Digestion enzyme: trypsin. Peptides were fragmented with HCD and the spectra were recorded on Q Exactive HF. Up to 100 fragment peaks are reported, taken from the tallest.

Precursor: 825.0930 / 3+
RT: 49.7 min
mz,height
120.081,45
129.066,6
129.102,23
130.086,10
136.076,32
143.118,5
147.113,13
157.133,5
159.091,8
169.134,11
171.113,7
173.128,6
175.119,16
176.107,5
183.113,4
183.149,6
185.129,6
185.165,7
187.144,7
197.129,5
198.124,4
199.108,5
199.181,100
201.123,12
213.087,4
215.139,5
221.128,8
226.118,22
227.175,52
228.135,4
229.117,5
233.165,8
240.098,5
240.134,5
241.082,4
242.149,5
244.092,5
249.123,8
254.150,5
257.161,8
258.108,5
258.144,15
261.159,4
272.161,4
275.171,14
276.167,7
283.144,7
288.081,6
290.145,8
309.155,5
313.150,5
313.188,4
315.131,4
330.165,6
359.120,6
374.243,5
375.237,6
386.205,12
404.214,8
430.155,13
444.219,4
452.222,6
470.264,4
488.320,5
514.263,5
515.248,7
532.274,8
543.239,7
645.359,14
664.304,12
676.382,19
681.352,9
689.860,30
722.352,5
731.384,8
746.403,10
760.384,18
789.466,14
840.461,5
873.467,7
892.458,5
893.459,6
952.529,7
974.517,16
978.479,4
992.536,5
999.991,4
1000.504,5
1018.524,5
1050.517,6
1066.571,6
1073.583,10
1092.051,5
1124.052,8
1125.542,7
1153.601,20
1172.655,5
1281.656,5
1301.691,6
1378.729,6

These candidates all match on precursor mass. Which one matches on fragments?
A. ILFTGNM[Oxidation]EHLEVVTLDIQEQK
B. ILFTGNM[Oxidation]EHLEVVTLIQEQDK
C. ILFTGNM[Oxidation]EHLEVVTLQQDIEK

A, which is ILFTGNM[Oxidation]EHLEVVTLDIQEQK.

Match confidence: confident, 99%
Peak labels:
120.081 immonium F
129.102 y(1)-H2O
130.086 y(1)-NH3
147.113 y(1)
199.181 a(2)
227.175 b(2)
257.161 y(2)-H2O
258.144 y(2)-NH3
275.171 y(2)
330.165 int(TLD)
374.243 b(3)
386.205 y(3)-H2O
404.214 y(3)
470.264 int(LDIQ)
514.263 y(4)-H2O
515.248 y(4)-NH3
532.274 y(4)
645.359 y(5)
760.384 y(6)
873.467 y(7)
974.517 y(8)
999.991 y(17)²⁺
1018.524 y(18)-CH4SO²⁺
1050.517 y(18)²⁺
1073.583 y(9)
1092.051 y(19)-CH4SO²⁺
1124.052 y(19)²⁺
1172.655 y(10)
1301.691 y(11)